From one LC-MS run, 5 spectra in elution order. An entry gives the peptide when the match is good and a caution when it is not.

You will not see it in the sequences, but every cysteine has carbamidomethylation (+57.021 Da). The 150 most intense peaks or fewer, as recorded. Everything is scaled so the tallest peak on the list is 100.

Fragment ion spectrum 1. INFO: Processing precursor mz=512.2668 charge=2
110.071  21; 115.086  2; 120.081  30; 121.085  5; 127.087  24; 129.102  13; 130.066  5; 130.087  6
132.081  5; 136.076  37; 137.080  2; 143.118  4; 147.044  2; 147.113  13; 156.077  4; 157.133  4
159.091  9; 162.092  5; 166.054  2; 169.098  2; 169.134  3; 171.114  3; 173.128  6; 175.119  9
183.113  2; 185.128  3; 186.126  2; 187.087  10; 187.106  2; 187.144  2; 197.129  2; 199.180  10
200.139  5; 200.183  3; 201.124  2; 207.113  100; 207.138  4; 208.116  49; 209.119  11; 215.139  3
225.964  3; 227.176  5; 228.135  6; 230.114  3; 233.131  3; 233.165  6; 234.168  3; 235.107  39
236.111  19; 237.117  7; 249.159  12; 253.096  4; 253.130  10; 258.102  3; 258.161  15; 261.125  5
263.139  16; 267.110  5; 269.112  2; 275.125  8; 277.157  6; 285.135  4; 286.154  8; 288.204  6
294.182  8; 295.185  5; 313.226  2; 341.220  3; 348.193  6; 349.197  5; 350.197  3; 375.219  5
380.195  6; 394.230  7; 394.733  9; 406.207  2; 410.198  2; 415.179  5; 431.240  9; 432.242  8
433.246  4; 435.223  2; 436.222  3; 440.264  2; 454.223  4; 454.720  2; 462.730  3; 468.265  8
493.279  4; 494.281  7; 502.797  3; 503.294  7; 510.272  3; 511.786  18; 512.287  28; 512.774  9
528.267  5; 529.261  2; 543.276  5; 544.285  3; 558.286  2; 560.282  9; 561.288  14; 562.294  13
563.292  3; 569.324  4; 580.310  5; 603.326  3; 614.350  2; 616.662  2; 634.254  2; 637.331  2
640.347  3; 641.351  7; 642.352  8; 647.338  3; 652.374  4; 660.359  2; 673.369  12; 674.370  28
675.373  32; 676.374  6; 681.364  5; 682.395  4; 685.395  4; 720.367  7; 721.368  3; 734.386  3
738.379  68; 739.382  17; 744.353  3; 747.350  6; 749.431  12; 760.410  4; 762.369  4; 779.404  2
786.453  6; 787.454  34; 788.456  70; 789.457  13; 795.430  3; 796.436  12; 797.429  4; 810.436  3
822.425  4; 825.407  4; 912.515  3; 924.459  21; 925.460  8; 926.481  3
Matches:
  VWGTYELR [strong, 85%]
Precursor mass error: +0.5 ppm
Identified fragments: y6 = 738.379, imm. Y = 136.076, y7 = 924.459, y6 13C = 739.382, a2 = 258.161, imm. W = 159.091, y1 = 175.119, y7 13C = 925.460, b2 = 286.154, y6-H2O = 720.367, y2 = 288.204, y5 = 681.364, y4 = 580.310, y7-NH3++ = 454.223, y7++ = 462.730, y6-H2O 13C = 721.368, imm. Y 13C = 137.080, y7-NH3++ 13C = 454.720
Apparently also in the isolation window: SFLIEHFK (2+, m/z 510.78): y1 = 147.113, b2 = 235.107, y2 = 294.182, b3 = 348.193, y3 = 431.240, y4 = 560.282, y5 = 673.369, y6 = 786.453

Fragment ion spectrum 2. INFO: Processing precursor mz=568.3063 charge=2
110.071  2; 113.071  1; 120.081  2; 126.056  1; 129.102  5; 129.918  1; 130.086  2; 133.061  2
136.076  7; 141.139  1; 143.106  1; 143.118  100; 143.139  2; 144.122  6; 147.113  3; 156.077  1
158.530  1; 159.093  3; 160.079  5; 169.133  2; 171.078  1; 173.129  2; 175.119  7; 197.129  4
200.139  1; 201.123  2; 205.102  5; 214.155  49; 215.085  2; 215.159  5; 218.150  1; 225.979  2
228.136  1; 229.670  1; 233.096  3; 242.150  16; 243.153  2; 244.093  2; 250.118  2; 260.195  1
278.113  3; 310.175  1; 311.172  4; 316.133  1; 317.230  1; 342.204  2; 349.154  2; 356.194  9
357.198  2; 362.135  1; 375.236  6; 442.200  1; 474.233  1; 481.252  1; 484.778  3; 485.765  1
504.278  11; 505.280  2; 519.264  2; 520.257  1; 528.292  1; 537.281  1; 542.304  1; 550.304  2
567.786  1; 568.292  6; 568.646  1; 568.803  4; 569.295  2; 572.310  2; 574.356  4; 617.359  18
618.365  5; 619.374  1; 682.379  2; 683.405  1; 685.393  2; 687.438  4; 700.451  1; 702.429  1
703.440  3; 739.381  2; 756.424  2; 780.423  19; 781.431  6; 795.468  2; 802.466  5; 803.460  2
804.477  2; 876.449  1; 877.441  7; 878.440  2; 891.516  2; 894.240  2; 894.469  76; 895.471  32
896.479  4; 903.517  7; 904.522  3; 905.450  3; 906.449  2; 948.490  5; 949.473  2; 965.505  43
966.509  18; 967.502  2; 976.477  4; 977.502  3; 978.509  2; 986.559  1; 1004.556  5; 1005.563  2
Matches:
  MTTDLATALAK [strong, 90%]
Precursor mass error: +2.3 ppm
Identified fragments: y9 = 903.517, a2 = 205.102, y10 = 1004.556, y1-H2O = 129.102, y8 = 802.466, y7 = 687.438, y6 = 574.356, b2 = 233.096, y9 13C = 904.522, y1 = 147.113, y1-NH3 = 130.086, b2-H2O = 215.085, y2-NH3 = 201.123, y10 13C = 1005.563, y2-H2O = 200.139, b3-H2O = 316.133, y2 = 218.150, y10-H2O = 986.559

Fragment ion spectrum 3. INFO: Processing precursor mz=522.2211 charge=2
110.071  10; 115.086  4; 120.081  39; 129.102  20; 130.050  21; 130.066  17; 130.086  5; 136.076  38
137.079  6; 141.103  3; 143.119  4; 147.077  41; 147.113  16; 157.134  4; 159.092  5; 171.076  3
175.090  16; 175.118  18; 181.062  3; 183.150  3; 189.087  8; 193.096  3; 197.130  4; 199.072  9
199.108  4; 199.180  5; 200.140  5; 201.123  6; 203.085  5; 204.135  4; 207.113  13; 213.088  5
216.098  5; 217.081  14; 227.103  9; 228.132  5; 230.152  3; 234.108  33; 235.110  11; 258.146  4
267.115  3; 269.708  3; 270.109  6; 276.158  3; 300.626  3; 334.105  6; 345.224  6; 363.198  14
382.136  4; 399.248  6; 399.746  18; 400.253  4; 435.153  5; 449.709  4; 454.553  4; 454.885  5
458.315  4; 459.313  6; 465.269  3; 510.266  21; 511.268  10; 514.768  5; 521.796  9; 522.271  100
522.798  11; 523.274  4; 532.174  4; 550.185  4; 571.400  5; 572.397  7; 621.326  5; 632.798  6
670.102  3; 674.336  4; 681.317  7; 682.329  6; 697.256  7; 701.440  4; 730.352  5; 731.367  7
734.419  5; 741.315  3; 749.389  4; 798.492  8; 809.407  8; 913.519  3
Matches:
  DTAM[Oxidation]DFLSQ [strong, 90%]
Precursor mass error: -0.1 ppm
Identified fragments: y1 = 147.077, imm. F = 120.081, y2 = 234.108, y1-NH3 = 130.050, b2 = 217.081, y2 13C = 235.110, b2-H2O = 199.072, a2 = 189.087, b6 = 697.256, internal AM[Oxidation]D = 334.105, b3-H2O = 270.109, y2-H2O = 216.098, b4 = 435.153, b5 = 550.185, b5-H2O = 532.174

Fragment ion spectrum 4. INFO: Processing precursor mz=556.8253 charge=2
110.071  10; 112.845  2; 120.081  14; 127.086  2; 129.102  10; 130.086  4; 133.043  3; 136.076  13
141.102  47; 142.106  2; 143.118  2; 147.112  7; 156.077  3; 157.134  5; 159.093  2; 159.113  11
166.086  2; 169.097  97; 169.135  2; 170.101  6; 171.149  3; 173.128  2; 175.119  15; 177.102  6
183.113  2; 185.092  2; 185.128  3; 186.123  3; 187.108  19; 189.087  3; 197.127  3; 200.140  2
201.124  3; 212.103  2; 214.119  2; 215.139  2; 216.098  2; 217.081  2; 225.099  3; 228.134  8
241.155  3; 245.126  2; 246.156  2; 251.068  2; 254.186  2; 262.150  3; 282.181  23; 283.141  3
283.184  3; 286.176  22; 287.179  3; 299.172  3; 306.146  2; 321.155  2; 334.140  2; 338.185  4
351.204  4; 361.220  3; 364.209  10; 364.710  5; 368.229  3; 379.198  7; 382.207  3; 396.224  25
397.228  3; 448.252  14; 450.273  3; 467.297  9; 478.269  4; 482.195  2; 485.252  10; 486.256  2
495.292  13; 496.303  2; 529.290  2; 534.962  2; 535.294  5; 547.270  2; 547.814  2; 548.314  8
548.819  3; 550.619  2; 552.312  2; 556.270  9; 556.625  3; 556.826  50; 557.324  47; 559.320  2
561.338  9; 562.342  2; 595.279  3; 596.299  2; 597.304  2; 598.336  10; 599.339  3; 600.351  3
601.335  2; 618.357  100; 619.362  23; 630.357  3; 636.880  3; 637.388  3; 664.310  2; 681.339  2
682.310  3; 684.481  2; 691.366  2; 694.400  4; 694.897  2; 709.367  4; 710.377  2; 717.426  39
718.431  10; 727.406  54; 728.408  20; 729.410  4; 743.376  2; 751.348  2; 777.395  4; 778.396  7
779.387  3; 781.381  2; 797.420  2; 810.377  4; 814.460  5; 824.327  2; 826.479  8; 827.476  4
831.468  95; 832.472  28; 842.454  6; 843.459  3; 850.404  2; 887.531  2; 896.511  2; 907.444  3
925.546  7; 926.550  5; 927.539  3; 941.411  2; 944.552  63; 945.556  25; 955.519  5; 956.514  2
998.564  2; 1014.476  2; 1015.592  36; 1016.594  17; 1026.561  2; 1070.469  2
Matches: no confident match

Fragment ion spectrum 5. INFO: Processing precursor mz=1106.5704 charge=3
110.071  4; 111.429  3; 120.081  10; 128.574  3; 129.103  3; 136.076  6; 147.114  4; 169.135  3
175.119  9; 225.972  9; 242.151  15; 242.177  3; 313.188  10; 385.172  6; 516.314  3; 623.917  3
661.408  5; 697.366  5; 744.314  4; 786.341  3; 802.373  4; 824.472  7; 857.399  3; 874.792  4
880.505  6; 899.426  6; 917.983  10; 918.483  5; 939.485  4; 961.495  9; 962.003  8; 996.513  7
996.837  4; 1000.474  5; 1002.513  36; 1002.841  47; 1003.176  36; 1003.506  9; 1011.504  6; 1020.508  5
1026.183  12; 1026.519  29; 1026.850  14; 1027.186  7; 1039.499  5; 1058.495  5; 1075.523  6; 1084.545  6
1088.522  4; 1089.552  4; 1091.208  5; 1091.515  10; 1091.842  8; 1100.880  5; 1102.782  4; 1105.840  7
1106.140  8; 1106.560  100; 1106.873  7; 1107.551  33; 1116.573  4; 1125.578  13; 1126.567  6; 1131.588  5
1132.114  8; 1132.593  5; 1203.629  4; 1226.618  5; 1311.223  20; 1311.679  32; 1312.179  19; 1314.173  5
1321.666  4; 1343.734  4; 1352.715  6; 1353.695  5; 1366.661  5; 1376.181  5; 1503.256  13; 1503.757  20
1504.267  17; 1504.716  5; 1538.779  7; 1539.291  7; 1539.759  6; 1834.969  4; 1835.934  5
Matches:
  IQAPGTEPFDLQVSPQEMVQEIHQVLIDR [strong, 90%]
Precursor mass error: +4.0 ppm
Identified fragments: y17-NH3++ = 1002.513, y27+++ 13C = 1026.519, y26++ 13C = 1503.757, y26++ 13C2 = 1504.267, b2 = 242.151, y27+++ 13C2 = 1026.850, y26++ = 1503.256, y27+++ = 1026.183, imm. F = 120.081, y15++ = 917.983, b3 = 313.188, y1 = 175.119, y16++ = 961.495, y16++ 13C = 962.003, y27++ = 1538.779, y27+++ 13C3 = 1027.186, y27++ 13C = 1539.291, internal PGTE = 385.172, y7 = 880.505, p-NH3+++ = 1100.880, y19++ = 1131.588, y15++ 13C = 918.483, y15 = 1834.969, imm. H = 110.071, y4 = 516.314

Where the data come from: The origin of the sample is Scophthalmus maximus. Sample details: material: liver lipid droplets; time: 48 hours post-injection; treatment: PBS injection (control). Proteolysis was carried out with trypsin. Mass spectrometer: Q Exactive HF. Fragmentation method: HCD.